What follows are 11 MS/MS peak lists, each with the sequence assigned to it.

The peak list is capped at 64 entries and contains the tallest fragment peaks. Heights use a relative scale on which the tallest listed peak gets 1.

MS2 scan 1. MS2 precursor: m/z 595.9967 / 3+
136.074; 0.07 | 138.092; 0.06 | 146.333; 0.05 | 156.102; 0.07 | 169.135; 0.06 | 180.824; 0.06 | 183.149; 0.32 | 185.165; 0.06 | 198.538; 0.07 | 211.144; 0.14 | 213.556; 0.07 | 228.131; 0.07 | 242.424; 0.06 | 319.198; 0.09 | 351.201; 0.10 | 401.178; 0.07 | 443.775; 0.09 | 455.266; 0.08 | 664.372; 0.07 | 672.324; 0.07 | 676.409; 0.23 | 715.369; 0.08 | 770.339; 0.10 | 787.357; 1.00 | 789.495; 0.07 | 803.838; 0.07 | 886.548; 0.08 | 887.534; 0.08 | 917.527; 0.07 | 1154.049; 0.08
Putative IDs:
1. RDELTGDIPIIMLTAK: 0.90
Cleavages seen: 7 of 15
Ion assignments: {"b7": 787.357, "internal IP-CO": 183.149, "y6": 676.409, "internal IP": 211.144, "b7-NH3": 770.339, "y3": 319.198, "y8(2+)": 443.775, "y8": 886.548, "internal PIIM": 455.266, "b3": 401.178, "y7": 789.495, "b6": 672.324}

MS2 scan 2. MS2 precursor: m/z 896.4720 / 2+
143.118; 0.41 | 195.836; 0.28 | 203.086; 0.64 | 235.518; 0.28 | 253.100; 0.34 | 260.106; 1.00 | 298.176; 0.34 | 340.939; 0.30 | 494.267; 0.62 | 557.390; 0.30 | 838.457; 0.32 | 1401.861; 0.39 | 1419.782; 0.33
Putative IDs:
1. AMGIPTVMGLVDLPYSK: 0.90
Cleavages seen: 4 of 16
Ion assignments: {"b3": 260.106, "b2": 203.086, "y4": 494.267, "internal PTV": 298.176, "y13": 1419.782}

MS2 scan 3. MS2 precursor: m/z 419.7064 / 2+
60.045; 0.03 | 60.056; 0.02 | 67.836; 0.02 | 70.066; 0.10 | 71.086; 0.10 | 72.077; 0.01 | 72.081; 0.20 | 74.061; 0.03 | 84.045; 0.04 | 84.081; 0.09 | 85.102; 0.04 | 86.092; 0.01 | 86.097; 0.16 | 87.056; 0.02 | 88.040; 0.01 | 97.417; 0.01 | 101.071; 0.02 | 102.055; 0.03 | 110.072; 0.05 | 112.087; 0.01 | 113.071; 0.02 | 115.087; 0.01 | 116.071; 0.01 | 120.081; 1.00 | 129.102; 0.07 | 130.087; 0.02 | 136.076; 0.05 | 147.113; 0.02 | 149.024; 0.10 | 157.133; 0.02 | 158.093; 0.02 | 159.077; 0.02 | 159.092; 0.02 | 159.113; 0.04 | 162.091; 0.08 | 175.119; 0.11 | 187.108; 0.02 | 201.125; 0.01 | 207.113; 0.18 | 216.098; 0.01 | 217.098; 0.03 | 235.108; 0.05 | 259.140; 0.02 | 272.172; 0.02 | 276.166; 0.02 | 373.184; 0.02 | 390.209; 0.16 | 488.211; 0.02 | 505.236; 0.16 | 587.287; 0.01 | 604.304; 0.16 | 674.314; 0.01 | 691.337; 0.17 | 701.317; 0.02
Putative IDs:
1. FSVDNTR: 0.99
Cleavages seen: 6 of 6
Ion assignments: {"imm(F)": 120.081, "imm(V)": 72.081, "a2": 207.113, "y6": 691.337, "y3": 390.209, "y4": 505.236, "y5": 604.304, "y1": 175.119, "b2": 235.108, "internal SV-CO": 159.113, "imm(S)": 60.045, "imm(T)": 74.061, "b2-H2O": 217.098, "y2-NH3": 259.140, "y3-NH3": 373.184, "internal SV": 187.108, "y1-NH3": 158.093, "y2": 276.166, "y4-NH3": 488.211, "imm(N)": 87.056, "imm(R-NH3)": 112.087, "y6-NH3": 674.314, "imm(D)": 88.040, "internal NT": 216.098}

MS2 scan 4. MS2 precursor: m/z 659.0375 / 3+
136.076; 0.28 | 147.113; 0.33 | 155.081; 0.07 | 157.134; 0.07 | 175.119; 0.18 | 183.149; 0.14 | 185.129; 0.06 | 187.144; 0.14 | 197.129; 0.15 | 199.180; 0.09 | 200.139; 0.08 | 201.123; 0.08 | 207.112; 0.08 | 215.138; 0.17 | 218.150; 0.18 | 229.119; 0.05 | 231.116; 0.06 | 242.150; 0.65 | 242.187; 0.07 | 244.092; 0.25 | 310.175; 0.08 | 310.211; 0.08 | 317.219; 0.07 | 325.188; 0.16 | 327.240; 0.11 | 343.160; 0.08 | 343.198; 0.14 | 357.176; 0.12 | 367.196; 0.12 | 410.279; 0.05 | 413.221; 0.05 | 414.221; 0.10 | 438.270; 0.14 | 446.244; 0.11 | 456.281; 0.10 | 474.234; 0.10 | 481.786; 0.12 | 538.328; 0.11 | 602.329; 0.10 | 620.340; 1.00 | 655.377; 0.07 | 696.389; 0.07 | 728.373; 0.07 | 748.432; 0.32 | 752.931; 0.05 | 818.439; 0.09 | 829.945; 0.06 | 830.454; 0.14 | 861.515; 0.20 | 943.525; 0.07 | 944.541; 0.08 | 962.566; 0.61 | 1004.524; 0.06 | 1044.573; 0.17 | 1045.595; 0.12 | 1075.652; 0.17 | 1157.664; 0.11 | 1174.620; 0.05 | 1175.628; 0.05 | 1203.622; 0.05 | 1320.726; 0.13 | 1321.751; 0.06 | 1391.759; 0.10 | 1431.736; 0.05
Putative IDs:
1. KVDQLAYLTNQRVEVAK: 0.99
Cleavages seen: 10 of 16
Ion assignments: {"y1": 147.113, "imm(Y)": 136.076, "y2": 218.150, "y9": 1044.573, "b3-H2O": 325.188, "b3": 343.198, "y11": 1320.726, "internal DQL": 357.176, "y10": 1157.664, "y12": 1391.759, "b7": 818.439, "y2-NH3": 201.123, "y2-H2O": 200.139, "internal VDQ": 343.160, "y12(2+)": 696.389, "y3": 317.219, "y8": 943.525, "b6": 655.377, "b14(2+)": 829.945, "y13(2+)": 752.931}

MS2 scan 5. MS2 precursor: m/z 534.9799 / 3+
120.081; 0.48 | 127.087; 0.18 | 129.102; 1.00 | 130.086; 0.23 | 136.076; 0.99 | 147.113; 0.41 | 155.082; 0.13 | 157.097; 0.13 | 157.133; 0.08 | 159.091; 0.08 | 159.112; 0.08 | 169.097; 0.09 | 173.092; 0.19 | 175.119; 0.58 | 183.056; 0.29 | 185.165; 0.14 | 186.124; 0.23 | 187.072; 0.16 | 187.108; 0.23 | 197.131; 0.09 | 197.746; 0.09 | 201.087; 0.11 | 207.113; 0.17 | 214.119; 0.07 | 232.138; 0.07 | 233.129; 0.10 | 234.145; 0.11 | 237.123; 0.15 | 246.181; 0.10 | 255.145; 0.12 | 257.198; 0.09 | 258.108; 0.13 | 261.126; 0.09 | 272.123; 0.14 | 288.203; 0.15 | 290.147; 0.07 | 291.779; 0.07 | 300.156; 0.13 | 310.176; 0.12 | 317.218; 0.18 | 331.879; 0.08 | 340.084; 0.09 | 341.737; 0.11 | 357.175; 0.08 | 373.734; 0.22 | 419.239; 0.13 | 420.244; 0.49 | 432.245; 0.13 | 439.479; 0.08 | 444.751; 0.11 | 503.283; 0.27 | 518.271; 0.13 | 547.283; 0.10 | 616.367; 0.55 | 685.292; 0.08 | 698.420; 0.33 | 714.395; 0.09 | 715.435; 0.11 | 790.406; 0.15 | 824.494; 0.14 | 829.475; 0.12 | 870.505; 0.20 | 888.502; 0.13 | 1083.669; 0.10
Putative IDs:
1. KKM(ox)LTGVNVLADAVK: 0.99
Cleavages seen: 9 of 14
Ion assignments: {"b2(2+)": 129.102, "y6": 616.367, "y1": 147.113, "y5": 503.283, "y1-NH3": 130.086, "y3": 317.218, "b8-CH4SO": 824.494, "internal ADA": 258.108, "b8": 888.502, "y4": 432.245, "internal LAD": 300.156, "y8": 829.475, "b8(2+)": 444.751, "y7": 715.435, "y2": 246.181, "b2": 257.198, "y3(2+)": 159.112, "internal ADAV": 357.175}

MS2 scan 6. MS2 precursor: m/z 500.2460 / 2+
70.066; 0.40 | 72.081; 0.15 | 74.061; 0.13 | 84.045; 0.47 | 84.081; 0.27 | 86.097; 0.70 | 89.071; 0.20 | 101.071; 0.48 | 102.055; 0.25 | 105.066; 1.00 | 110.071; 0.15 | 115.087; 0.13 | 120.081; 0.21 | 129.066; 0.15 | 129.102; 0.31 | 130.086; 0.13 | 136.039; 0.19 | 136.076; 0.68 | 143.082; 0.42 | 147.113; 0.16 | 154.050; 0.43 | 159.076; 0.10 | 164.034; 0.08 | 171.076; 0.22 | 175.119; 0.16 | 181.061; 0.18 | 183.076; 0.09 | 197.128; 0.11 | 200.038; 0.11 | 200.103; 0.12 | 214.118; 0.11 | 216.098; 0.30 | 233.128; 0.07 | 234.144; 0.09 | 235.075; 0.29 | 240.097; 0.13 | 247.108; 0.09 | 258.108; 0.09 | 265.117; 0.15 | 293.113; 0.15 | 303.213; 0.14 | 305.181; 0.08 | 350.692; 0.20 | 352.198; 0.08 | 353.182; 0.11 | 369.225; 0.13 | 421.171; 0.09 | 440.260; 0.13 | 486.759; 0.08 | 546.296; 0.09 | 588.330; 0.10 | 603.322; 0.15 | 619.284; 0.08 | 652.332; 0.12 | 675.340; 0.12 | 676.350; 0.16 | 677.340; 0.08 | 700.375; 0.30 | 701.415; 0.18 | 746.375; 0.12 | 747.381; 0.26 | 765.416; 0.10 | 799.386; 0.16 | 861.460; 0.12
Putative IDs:
1. SM(ox)LSIM(ox)ASK: 0.90
Cleavages seen: 5 of 8
Ion assignments: {"imm(L/I)": 86.097, "y1-H2O": 129.102, "b2": 235.075, "imm(K-NH3)": 84.081, "b2-CH4SO": 171.076, "y7-CH4SO": 701.415, "y1": 147.113, "y1-NH3": 130.086, "y6": 652.332, "y7": 765.416, "y6-CH4SO": 588.330, "y2": 234.144, "y3": 305.181}

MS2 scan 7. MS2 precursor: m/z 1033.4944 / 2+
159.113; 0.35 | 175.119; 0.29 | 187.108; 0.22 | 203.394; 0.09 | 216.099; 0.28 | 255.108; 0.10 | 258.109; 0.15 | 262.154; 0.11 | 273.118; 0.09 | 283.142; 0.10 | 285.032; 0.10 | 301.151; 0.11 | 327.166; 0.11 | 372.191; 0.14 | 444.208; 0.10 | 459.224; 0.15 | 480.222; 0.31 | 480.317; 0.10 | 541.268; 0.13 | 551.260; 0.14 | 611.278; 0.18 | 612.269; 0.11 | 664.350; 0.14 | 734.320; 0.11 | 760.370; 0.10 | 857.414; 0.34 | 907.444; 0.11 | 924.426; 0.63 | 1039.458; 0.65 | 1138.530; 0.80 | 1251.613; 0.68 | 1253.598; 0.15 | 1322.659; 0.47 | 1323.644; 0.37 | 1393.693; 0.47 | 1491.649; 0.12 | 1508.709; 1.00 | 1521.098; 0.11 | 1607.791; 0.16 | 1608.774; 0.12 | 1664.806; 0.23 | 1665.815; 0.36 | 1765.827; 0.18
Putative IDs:
1. SVNTGLDAALVDDMLASMSR: 0.85
Cleavages seen: 9 of 19
Ion assignments: {"y16 13C": 1665.815, "a2": 159.113, "y4": 480.222, "y1": 175.119, "y16": 1664.806, "b2": 187.108, "y17": 1765.827, "y15": 1607.791, "b13-H2O": 1253.598, "b5": 459.224, "internal DAA": 258.109, "y6": 664.350, "internal VNTG": 372.191, "y5": 551.260, "b3": 301.151, "y2": 262.154, "b3-H2O": 283.142, "internal NTG-H2O": 255.108, "internal NTG": 273.118}

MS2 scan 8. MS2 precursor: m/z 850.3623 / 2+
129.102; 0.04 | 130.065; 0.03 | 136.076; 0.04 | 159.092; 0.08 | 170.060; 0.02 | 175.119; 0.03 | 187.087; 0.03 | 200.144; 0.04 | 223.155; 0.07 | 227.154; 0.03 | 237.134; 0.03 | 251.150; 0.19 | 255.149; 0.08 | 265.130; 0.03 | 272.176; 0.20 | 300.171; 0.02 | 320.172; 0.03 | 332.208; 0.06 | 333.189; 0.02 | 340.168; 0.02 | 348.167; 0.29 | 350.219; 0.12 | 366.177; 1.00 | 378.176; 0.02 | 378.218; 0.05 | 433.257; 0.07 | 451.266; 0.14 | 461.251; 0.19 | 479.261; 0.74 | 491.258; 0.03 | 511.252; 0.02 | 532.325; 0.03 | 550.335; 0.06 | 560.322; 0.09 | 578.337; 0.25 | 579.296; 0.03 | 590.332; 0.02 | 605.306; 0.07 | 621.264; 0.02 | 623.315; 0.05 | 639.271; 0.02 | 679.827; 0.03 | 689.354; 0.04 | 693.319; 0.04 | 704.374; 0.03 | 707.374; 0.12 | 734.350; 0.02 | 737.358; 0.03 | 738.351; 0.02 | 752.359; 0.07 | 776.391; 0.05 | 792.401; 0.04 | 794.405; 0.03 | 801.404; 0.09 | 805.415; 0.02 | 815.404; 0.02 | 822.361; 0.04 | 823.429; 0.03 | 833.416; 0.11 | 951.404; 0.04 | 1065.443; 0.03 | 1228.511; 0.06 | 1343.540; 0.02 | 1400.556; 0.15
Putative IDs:
1. WIGDYNEEDSSAGTR: 0.90
Cleavages seen: 10 of 14
Ion assignments: {"a2": 272.176, "y13": 1400.556, "imm(W)": 159.092, "y11": 1228.511, "imm(Y)": 136.076, "y8": 822.361, "y7": 693.319, "y9": 951.404, "y5": 491.258, "y10": 1065.443, "y1": 175.119, "y12": 1343.540, "b2": 300.171, "y3": 333.189}

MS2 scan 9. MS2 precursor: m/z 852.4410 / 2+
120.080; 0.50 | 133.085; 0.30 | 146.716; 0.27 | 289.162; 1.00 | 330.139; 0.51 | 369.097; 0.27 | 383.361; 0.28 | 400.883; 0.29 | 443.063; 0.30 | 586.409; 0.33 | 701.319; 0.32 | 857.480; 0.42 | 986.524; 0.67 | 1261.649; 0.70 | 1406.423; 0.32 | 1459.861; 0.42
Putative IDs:
1. SNQLFQEGLGLLDNR: 0.90
Cleavages seen: 5 of 14
Ion assignments: {"y2": 289.162, "y11": 1261.649, "y9": 986.524, "b3": 330.139, "imm(F)": 120.080, "y8": 857.480, "b6-NH3": 701.319}

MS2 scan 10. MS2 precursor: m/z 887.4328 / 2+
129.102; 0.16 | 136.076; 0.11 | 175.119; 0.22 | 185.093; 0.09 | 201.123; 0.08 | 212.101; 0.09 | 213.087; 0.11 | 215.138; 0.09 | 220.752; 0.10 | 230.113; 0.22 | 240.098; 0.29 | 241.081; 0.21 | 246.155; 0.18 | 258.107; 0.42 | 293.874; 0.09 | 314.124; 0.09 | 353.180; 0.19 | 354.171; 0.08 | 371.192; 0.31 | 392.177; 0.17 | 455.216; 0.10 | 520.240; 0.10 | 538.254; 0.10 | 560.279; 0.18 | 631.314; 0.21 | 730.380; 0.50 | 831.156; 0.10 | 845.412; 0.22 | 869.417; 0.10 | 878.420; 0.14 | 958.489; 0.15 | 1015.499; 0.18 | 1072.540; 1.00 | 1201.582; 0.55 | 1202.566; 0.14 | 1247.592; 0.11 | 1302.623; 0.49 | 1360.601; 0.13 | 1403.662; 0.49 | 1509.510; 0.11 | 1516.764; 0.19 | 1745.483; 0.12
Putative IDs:
1. QELTTEGGLDVAGQEAR: 0.99
Cleavages seen: 13 of 16
Ion assignments: {"y11": 1072.540, "y12": 1201.582, "y7": 730.380, "y14": 1403.662, "y13": 1302.623, "b2": 258.107, "b3": 371.192, "b2-H2O": 240.098, "a2": 230.113, "y1": 175.119, "y8": 845.412, "b2-NH3": 241.081, "y6": 631.314, "b3-H2O": 353.180, "y15": 1516.764, "y5": 560.279, "y10": 1015.499, "y2": 246.155, "y9": 958.489, "prec-H2O(2+)": 878.420, "b4-NH3": 455.216, "internal LT": 215.138, "b3-NH3": 354.171}

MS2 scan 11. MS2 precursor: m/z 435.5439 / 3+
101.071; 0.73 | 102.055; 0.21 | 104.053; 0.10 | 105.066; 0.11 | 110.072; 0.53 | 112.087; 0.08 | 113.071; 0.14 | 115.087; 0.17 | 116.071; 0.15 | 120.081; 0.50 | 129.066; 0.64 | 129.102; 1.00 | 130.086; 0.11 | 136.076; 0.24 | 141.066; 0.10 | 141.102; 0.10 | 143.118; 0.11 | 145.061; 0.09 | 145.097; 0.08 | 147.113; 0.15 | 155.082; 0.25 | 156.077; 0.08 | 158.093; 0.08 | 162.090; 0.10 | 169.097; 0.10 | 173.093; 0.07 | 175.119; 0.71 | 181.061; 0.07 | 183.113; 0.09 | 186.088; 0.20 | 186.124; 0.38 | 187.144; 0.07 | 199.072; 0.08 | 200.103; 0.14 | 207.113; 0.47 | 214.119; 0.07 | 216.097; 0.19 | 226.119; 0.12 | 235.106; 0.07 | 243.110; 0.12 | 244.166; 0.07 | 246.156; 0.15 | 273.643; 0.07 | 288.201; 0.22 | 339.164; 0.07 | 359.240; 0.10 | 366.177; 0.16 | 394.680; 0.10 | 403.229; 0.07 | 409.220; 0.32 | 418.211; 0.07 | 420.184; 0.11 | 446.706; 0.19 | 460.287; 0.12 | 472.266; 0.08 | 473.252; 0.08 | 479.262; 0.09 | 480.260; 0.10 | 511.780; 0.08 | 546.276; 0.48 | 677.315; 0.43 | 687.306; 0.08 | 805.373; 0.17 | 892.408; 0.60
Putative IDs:
1. AGANVSQMHYAR: 0.99
Cleavages seen: 9 of 11
Ion assignments: {"a2": 101.071, "y1": 175.119, "b2": 129.066, "y7": 892.408, "imm(H)": 110.072, "y4": 546.276, "internal YA-CO": 207.113, "y5": 677.315, "internal NV-CO": 186.124, "y3": 409.220, "imm(Y)": 136.076, "internal AN": 186.088, "internal SQ": 216.097, "y7(2+)": 446.706, "y6": 805.373, "y2": 246.156, "b3": 200.103, "internal GAN": 243.110, "y6-NH3(2+)": 394.680, "imm(M)": 104.053, "y1-NH3": 158.093, "imm(R-NH3)": 112.087, "y4(2+)": 273.643, "y5(2+)": 339.164, "internal NV": 214.119, "internal YA": 235.106}

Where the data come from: The proteins had been digested by trypsin. Which instrument and fragmentation? Q Exactive and HCD.